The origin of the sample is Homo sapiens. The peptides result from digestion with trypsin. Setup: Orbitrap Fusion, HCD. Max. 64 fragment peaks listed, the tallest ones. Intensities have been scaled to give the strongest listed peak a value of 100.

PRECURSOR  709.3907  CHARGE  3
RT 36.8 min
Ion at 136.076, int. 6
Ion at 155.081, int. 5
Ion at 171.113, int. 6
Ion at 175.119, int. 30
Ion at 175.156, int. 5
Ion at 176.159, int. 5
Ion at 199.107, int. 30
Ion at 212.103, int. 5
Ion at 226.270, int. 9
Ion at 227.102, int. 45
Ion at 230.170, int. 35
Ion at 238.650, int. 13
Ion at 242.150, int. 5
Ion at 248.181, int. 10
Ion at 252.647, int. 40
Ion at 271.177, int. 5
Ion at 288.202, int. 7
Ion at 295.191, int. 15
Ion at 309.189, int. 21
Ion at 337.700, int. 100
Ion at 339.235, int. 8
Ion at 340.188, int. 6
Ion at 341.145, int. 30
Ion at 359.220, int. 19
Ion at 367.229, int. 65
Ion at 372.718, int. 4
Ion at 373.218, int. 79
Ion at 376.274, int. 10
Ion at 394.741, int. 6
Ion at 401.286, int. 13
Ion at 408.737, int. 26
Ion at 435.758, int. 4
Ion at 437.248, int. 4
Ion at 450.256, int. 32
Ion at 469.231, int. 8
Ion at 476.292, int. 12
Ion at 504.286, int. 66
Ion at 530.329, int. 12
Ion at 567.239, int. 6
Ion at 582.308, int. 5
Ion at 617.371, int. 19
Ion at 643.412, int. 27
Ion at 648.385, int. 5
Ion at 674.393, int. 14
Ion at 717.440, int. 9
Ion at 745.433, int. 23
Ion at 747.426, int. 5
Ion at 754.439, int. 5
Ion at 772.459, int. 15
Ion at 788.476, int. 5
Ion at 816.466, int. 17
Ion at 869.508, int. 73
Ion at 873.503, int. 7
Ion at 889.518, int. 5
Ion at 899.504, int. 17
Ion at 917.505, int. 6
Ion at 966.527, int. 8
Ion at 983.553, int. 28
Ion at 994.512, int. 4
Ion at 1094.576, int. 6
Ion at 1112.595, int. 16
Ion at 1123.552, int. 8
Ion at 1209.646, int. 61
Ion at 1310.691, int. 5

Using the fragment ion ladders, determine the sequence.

The precursor ion at m/z 709.3907 carries charge 3+, so its neutral mass is 2125.150 Da.

y fragments, read from the C-terminus, starting with one water and one proton (19.018):
y1 175.119: +156.101 = R
y2 288.202: +113.083 = L/I
y3 401.286: +113.084 = L/I
y4 530.329: +129.043 = E
y5 643.412: +113.083 = L/I
y6 772.459: +129.047 = E
y7 869.508: +97.049 = P
y8 983.553: +114.045 = N
y9 1112.595: +129.042 = E
y10 1209.646: +97.051 = P
y11 1310.691: +101.045 = T
Last y ion to whole peptide (MH+): 815.47 = a gap that this step does not resolve

Here is the b series, read from the N-terminus and starting from a proton (1.007):
b1 367.229: +366.222 = H with the terminal +229.16
b2 504.286: +137.057 = H
b3 617.371: +113.085 = L/I
b4 674.393: +57.022 = G
b5 745.433: +71.040 = A
b6 816.466: +71.033 = A
b7 917.505: +101.039 = T

The peptide matched here is [+229.1629]-HHLGAATPENPEIELLR; its mass is calculated as 2125.148 Da. These steps cannot tell L from I.

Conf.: almost certain
Fragment assignments:
  171.113 LG internal
  175.119 y1
  199.107 TP internal
  212.103 NP internal
  227.102 PE internal
  230.170 intact tag
  242.150 LGA internal
  252.647 b2²⁺
  271.177 y2-NH3
  288.202 y2
  309.189 b3²⁺
  337.700 b4²⁺
  339.235 a1
  340.188 PEI internal
  341.145 PEN internal
  367.229 b1
  373.218 b5²⁺
  401.286 y3
  408.737 b6²⁺
  450.256 b7-H2O²⁺
  469.231 PEIE internal
  476.292 a2
  504.286 b2
  530.329 y4
  567.239 PENPE internal
  582.308 PEIEL internal
  617.371 b3
  643.412 y5
  674.393 b4
  717.440 a5
  745.433 b5
  754.439 y6-H2O
  772.459 y6
  788.476 a6
  816.466 b6
  869.508 y7
  889.518 a7
  899.504 b7-H2O
  917.505 b7
  966.527 y8-NH3
  983.553 y8
  1094.576 y9-H2O
  1112.595 y9
  1209.646 y10
  1310.691 y11